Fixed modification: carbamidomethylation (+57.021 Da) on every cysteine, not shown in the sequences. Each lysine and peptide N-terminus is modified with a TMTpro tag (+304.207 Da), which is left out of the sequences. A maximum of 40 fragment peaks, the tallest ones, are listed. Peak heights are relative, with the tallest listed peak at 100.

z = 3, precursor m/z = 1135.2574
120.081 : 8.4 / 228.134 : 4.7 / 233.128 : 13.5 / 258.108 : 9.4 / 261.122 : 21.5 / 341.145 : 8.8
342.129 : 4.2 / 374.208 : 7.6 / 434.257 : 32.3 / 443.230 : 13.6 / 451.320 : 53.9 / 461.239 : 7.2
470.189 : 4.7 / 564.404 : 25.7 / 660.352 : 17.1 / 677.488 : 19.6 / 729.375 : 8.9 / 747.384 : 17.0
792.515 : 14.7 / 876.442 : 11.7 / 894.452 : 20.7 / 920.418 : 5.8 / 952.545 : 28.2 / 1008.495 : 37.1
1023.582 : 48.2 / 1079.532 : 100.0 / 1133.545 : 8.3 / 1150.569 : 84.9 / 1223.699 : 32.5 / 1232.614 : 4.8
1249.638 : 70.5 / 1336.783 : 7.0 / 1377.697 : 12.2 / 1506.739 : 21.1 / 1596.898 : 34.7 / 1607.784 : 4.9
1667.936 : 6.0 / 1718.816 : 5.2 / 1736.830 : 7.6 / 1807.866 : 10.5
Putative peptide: EPESFNAAVQETEAPYISIACDLIK
Probability: 0.99
Could also be: none
Chemical formula: C139[13C]14H241N31[15N]4O49S
Precursor error: -0.3 ppm
Matched intensity: 96%
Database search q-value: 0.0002
From protein: Reticulon-4 (Rtn4, Q9JK11)
Measured neutral mass: 3402.750 Da
Order not shown by the fragments: P2-E3, P15-Y16, S18-I19
Peak assignments:
120.081 : 8.4 (imm(F)) / 228.134 : 4.7 (VQ internal) / 233.128 : 13.5 (PY-CO internal) / 258.108 : 9.4 (QE internal) / 261.122 : 21.5 (PY internal) / 341.145 : 8.8 (unknown)
342.129 : 4.2 (unknown) / 374.208 : 7.6 (PYI internal) / 434.257 : 32.3 (b1) / 443.230 : 13.6 (unknown) / 451.320 : 53.9 (y1) / 461.239 : 7.2 (PYIS internal)
470.189 : 4.7 (unknown) / 564.404 : 25.7 (y2) / 660.352 : 17.1 (b3) / 677.488 : 19.6 (y3) / 729.375 : 8.9 (b4-H2O) / 747.384 : 17.0 (b4)
792.515 : 14.7 (y4) / 876.442 : 11.7 (b5-H2O) / 894.452 : 20.7 (b5) / 920.418 : 5.8 (unknown) / 952.545 : 28.2 (y5) / 1008.495 : 37.1 (b6)
1023.582 : 48.2 (y6) / 1079.532 : 100.0 (b7) / 1133.545 : 8.3 (b8-NH3) / 1150.569 : 84.9 (b8) / 1223.699 : 32.5 (y8) / 1232.614 : 4.8 (b9-NH3)
1249.638 : 70.5 (b9) / 1336.783 : 7.0 (y9) / 1377.697 : 12.2 (b10) / 1506.739 : 21.1 (b11) / 1596.898 : 34.7 (y11) / 1607.784 : 4.9 (b12)
1667.936 : 6.0 (y12) / 1718.816 : 5.2 (b13-H2O) / 1736.830 : 7.6 (b13) / 1807.866 : 10.5 (b14)

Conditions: The sample analysed here came from Rattus norvegicus. Sample details: material: hippocampus; time: aged (70 weeks old at start); tmt mix: ethanol gavage and water gavage rats; fraction: 20. Proteins were subjected to digestion with trypsin. Spectrometer: Q Exactive HF.